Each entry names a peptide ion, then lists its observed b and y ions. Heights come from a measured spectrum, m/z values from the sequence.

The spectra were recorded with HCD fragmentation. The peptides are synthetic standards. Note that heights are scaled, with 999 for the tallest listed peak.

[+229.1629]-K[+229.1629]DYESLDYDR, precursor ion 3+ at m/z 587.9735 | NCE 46
• (175.119, 999) y1
• (290.146, 60) y2
• (294.218, 40) b1²⁺
• (351.731, 599) b2²⁺
• (433.263, 60) b3²⁺
• (453.209, 579) y3
• (497.784, 210) b4²⁺
• (541.300, 150) b5²⁺
• (568.236, 60) y4
• (587.428, 20) b1
• (597.842, 20) b6²⁺
• (655.356, 130) b7²⁺
• (681.320, 30) y5
• (702.455, 30) b2
• (768.352, 120) y6
• (897.395, 30) y7
• (994.561, 10) b4
• (1060.458, 110) y8
• (1081.593, 10) b5
• (1175.485, 20) y9

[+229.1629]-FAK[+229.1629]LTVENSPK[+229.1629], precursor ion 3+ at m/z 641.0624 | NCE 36
• (237.168, 90) y2²⁺
• (280.684, 20) y3²⁺
• (376.276, 440) y1
• (377.239, 170) b1
• (403.270, 230) b3²⁺
• (448.276, 130) b2
• (459.812, 310) b4²⁺
• (473.328, 999) y2
• (510.336, 729) b5²⁺
• (559.871, 310) b6²⁺
• (560.361, 430) y3
• (624.392, 509) b7²⁺
• (674.403, 330) y4
• (681.413, 410) b8²⁺
• (724.929, 220) b9²⁺
• (737.456, 90) y9²⁺
• (772.974, 160) y10²⁺
• (803.446, 320) y5
• (805.534, 40) b3
• (902.514, 150) y6
• (918.618, 40) b4
• (1003.562, 110) y7
• (1019.665, 40) b5
• (1116.646, 40) y8
• (1247.776, 40) b7
• (1361.819, 30) b8

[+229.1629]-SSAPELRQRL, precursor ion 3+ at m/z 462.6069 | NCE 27
• (286.685, 149) y4²⁺
• (343.227, 999) y5²⁺
• (404.234, 42) b2
• (416.262, 21) y3
• (475.271, 213) b3
• (485.780, 21) b7²⁺
• (701.367, 191) b5

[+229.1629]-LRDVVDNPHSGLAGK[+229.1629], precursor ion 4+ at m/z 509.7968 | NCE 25
• (376.276, 91) y1
• (425.905, 272) b9³⁺
• (433.297, 818) y2
• (449.769, 91) y7²⁺
• (454.916, 726) b10³⁺
• (464.277, 272) b6²⁺
• (473.923, 636) b11³⁺
• (504.334, 908) y3
• (511.618, 999) b12³⁺
• (521.298, 545) b7²⁺
• (535.297, 818) b13³⁺
• (555.317, 91) y9²⁺
• (569.825, 182) b8²⁺
• (617.418, 182) y4
• (638.354, 363) b9²⁺
• (674.440, 363) y5
• (761.472, 454) y6

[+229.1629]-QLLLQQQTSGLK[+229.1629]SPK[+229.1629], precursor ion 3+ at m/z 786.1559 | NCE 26
• (358.229, 595) b1
• (376.276, 149) y1
• (459.313, 255) y4²⁺
• (471.313, 531) b2
• (473.328, 574) y2
• (515.855, 170) y5²⁺
• (544.366, 404) y6²⁺
• (560.361, 553) y3
• (584.397, 595) b3
• (587.882, 340) y7²⁺
• (638.405, 361) y8²⁺
• (697.481, 574) b4
• (702.435, 255) y9²⁺
• (766.464, 638) y10²⁺
• (825.540, 404) b5
• (830.493, 701) y11²⁺
• (887.035, 893) y12²⁺
• (899.054, 999) b12²⁺
• (917.618, 234) y4
• (942.570, 638) b13²⁺
• (943.577, 914) y13²⁺
• (953.598, 255) b6
• (1000.119, 935) y14²⁺
• (1081.657, 149) b7
• (1087.724, 170) y6
• (1174.756, 170) y7
• (1269.736, 64) b9
• (1275.804, 128) y8
• (1326.758, 64) b10
• (1439.842, 64) b11

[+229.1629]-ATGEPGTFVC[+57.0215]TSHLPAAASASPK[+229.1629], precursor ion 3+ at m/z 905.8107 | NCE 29
• (301.207, 60) b1
• (376.276, 130) y1
• (402.255, 30) b2
• (459.276, 20) b3
• (473.328, 450) y2
• (514.801, 30) y9²⁺
• (560.361, 160) y3
• (588.319, 260) b4
• (631.398, 80) y4
• (718.430, 120) y5
• (742.393, 20) b6
• (787.877, 230) b13²⁺
• (843.441, 100) b7
• (844.419, 250) b14²⁺
• (860.504, 80) y7
• (863.461, 20) y15²⁺
• (928.464, 30) b16²⁺
• (931.541, 50) y8
• (963.983, 20) b17²⁺
• (990.509, 120) b8
• (1028.594, 999) y9
• (1064.557, 30) y19²⁺
• (1089.578, 180) b9
• (1141.678, 80) y10
• (1249.608, 70) b10
• (1350.656, 50) b11
• (1437.688, 170) b12

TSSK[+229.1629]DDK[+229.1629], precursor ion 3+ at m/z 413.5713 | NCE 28
• (189.087, 140) b2
• (303.668, 20) y3²⁺
• (376.276, 240) y1
• (482.297, 230) y4²⁺
• (491.303, 150) y2
• (525.813, 999) y5²⁺
• (569.329, 250) y6²⁺
• (606.330, 230) y3

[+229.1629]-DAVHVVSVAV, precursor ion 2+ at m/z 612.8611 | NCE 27
• (189.123, 82) y2
• (288.192, 41) y3
• (375.224, 41) y4
• (376.219, 671) b5²⁺
• (425.753, 972) b6²⁺
• (469.269, 958) b7²⁺
• (474.292, 41) y5
• (515.303, 55) b3
• (518.803, 342) b8²⁺
• (554.322, 999) b9²⁺
• (573.361, 27) y6
• (652.362, 110) b4
• (751.430, 123) b5
• (850.498, 68) b6

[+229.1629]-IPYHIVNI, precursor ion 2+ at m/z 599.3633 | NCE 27
• (246.145, 110) y2
• (343.254, 90) b1
• (345.213, 90) y3
• (370.718, 999) b4²⁺
• (427.260, 899) b5²⁺
• (458.297, 20) y4
• (476.795, 599) b6²⁺
• (533.816, 450) b7²⁺
• (595.356, 20) y5
• (603.370, 140) b3
• (740.429, 150) b4
• (853.513, 110) b5
• (855.472, 30) y7
• (952.582, 40) b6

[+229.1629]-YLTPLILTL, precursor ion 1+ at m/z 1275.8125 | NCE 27
• (393.234, 180) b1
• (506.318, 330) b2
• (607.365, 999) b3
• (669.455, 130) y6
• (770.502, 20) y7
• (817.502, 430) b5
• (930.586, 480) b6
• (1043.670, 180) b7
• (1144.718, 70) b8

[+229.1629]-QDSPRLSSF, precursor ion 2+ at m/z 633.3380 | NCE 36
• (166.086, 170) y1
• (253.118, 150) y2
• (340.150, 20) y3
• (358.229, 150) b1
• (407.224, 250) b5²⁺
• (463.766, 20) b6²⁺
• (473.256, 819) b2
• (507.283, 70) b7²⁺
• (550.799, 170) b8²⁺
• (560.288, 929) b3
• (609.336, 60) y5
• (657.341, 10) b4
• (706.388, 160) y6
• (793.420, 999) y7
• (908.447, 190) y8

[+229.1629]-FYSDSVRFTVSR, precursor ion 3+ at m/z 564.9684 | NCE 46
• (175.119, 989) y1
• (262.151, 190) y2
• (361.219, 150) y3
• (377.239, 559) b1
• (383.222, 20) y6²⁺
• (432.756, 40) y7²⁺
• (462.267, 330) y4
• (476.272, 330) y8²⁺
• (533.786, 30) y9²⁺
• (540.302, 350) b2
• (542.785, 160) b7²⁺
• (577.302, 20) y10²⁺
• (609.336, 669) y5
• (616.319, 30) b8²⁺
• (627.334, 220) b3
• (658.833, 40) y11²⁺
• (666.843, 40) b9²⁺
• (716.377, 20) b10²⁺
• (742.361, 999) b4
• (759.893, 20) b11²⁺
• (829.393, 320) b5
• (928.461, 90) b6